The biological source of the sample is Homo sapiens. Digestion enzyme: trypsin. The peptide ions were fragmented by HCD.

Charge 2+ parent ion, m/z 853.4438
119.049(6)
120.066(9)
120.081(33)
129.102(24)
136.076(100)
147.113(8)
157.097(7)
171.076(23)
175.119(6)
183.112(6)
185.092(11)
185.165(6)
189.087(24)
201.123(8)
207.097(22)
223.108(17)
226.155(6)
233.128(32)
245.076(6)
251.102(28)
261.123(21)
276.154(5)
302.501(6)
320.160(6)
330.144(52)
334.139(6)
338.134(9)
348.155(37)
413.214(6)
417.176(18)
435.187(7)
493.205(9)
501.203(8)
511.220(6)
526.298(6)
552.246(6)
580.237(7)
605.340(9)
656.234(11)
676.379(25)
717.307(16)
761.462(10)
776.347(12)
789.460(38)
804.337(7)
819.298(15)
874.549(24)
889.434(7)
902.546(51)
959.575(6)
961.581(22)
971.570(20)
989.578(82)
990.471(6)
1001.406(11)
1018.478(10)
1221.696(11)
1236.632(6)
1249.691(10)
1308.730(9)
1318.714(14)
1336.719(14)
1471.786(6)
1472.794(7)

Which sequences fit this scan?
RYTIAALLSPYSYST 99%

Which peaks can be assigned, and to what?
mz,ion
120.066,y1 +T
207.097,y2 +S
717.307,y6
804.337,y7 +S
605.340,b5
676.379,b6 +A
789.460,b7 +L
902.546,b8 +L
989.578,b9 +S
1249.691,b11 +PY
1336.719,b12 +S
189.087,y2-H2O
971.570,b9-H2O
1318.714,b12-H2O
761.462,a7
874.549,a8
961.581,a9
1221.696,a11
1308.730,a12
157.097,SP-CO internal
183.112,LS-H2O internal
185.092,SP internal
201.123,LS internal
223.108,YS-CO internal
233.128,PY-CO internal
251.102,YS internal
261.123,PY internal
330.144,SPY-H2O internal
338.134,SYS internal
348.155,SPY internal
435.187,SPYS internal
511.220,PYSY internal
136.076,immonium Y

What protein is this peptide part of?
Transthyretin (TTR, P02766), residues 124 to 138.

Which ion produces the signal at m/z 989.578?
m/z 989.578, ion b9, the first 9 residues (RYTIAALLS), charge 1+.

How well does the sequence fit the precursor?
+0.4 ppm, based on a calculated m/z of 853.4434.

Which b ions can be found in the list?
b5, b6, b7, b8, b9, b11 and b12.